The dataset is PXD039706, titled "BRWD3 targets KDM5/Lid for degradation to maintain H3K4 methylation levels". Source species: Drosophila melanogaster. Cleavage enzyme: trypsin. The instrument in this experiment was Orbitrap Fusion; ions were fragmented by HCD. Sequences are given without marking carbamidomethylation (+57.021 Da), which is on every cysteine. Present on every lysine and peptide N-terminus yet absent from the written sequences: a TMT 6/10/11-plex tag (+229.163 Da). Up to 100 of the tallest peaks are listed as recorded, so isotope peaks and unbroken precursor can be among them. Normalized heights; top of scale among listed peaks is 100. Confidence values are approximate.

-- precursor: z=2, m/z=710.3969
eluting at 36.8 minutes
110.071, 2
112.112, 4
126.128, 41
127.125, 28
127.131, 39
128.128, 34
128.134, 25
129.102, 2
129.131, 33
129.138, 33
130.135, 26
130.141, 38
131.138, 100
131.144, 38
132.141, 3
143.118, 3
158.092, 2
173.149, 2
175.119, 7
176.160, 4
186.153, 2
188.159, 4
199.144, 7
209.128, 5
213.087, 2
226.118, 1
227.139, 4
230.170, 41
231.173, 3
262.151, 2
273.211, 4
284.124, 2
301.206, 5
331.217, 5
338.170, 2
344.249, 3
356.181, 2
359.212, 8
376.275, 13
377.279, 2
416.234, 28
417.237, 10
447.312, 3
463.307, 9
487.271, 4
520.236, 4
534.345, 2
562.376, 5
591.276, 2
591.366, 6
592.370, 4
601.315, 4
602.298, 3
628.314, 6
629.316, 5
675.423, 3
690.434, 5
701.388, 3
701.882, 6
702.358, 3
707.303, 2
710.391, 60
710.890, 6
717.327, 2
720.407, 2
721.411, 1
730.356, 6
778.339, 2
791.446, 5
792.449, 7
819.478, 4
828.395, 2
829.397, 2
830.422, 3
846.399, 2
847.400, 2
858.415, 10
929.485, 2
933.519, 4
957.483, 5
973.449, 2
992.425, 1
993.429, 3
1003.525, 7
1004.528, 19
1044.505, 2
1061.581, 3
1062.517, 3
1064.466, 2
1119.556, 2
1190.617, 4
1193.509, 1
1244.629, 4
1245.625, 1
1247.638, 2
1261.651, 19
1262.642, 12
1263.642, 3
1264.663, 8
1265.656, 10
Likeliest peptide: EQNEQVSK (0.99)
Share of listed intensity explained: 70%
Backbone bonds with an ion: 7 of 7
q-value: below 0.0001
Taxon: Drosophila melanogaster
Precursor neutral mass: 1418.779 Da
Residues whose order the peaks leave open: none
Peak labels:
m/z 376.28: y1 +K
m/z 463.31: y2 +S
m/z 562.38: y3 +V
m/z 690.43: y4 +Q
m/z 819.48: y5 +E
m/z 933.52: y6 +N
m/z 1061.58: y7 +Q
m/z 359.21: b1 +E
m/z 487.27: b2 +Q
m/z 601.32: b3 +N
m/z 730.36: b4 +E
m/z 858.42: b5 +Q
m/z 957.48: b6 +V
m/z 1044.51: b7 +S
m/z 331.22: a1
m/z 702.36: a4
m/z 830.42: a5
m/z 929.49: a6
m/z 701.39: precursor-H2O++
m/z 701.88: precursor-NH3++
m/z 710.39: precursor++
m/z 230.17: cleaved tag
m/z 126.13: reporter ion
m/z 127.13: reporter ion
m/z 127.13: reporter ion
m/z 128.13: reporter ion
m/z 128.13: reporter ion
m/z 129.13: reporter ion
m/z 129.14: reporter ion
m/z 130.14: reporter ion
m/z 130.14: reporter ion
m/z 131.14: reporter ion
m/z 131.14: reporter ion
m/z 132.14: reporter ion isotope
m/z 231.17: cleaved tag isotope
m/z 377.28: y1 isotope
m/z 710.89: precursor++ isotope